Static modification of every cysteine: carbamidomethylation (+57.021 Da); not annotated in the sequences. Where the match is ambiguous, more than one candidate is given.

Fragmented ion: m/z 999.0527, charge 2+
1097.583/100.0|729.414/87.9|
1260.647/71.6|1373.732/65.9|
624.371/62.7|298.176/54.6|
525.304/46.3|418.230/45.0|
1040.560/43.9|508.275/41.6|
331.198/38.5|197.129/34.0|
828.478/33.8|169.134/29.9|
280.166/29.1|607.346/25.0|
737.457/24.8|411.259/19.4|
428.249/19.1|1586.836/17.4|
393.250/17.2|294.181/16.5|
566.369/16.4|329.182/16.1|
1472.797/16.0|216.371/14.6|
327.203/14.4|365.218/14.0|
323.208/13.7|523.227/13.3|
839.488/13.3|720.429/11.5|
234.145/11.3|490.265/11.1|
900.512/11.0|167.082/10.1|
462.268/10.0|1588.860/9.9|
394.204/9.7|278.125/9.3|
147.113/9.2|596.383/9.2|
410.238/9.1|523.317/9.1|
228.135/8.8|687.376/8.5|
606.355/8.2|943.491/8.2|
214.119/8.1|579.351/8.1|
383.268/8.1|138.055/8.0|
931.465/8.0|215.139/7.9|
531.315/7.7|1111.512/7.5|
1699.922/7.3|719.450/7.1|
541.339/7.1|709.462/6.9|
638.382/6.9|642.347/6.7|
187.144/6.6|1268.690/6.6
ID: PVTLNVLYGPDVPTISPSK, secure, 99%
Matched intensity: 82%
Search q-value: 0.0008
Source protein: Cell adhesion molecule CEACAM6 (CEACAM6, P40199)
Protein positions: 228-246
Stretches of unproven order: P1-V2, P10-D11, P13-T14
Explained peaks: 147.113 = y1, 169.134 = a2, 187.144 = int TL-CO, 197.129 = b2, 214.119 = int NV, 215.139 = int TL, 228.135 = int LN, 234.145 = y2, 280.166 = b3-H2O, 298.176 = b3, 327.203 = int LNV, 329.182 = int TLN, 331.198 = y3, 383.268 = a4, 393.250 = b4-H2O, 411.259 = b4, 418.230 = y4, 428.249 = int VTLN, 490.265 = int NVLY, 508.275 = b5-NH3, 525.304 = b5, 531.315 = y5, 606.355 = b6-H2O, 607.346 = b6-NH3, 624.371 = b6, 687.376 = y13++, 709.462 = a7, 719.450 = b7-H2O, 720.429 = b7-NH3, 729.414 = y7, 737.457 = b7, 828.478 = y8, 900.512 = b8, 1040.560 = y10, 1097.583 = y11, 1260.647 = y12, 1268.690 = b12, 1373.732 = y13, 1472.797 = y14, 1586.836 = y15, 1699.922 = y16

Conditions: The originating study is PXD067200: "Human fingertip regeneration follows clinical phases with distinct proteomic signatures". The specimen is from Homo sapiens. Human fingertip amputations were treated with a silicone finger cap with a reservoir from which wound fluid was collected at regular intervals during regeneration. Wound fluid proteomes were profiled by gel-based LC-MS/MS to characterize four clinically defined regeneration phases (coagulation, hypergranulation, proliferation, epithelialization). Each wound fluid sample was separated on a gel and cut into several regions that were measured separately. Recorded for this sample: material: wound fluid; clinical group: fingertip amputation wound; treatment: silicone finger cap. The digesting enzyme was trypsin. Recorded on Q Exactive HF.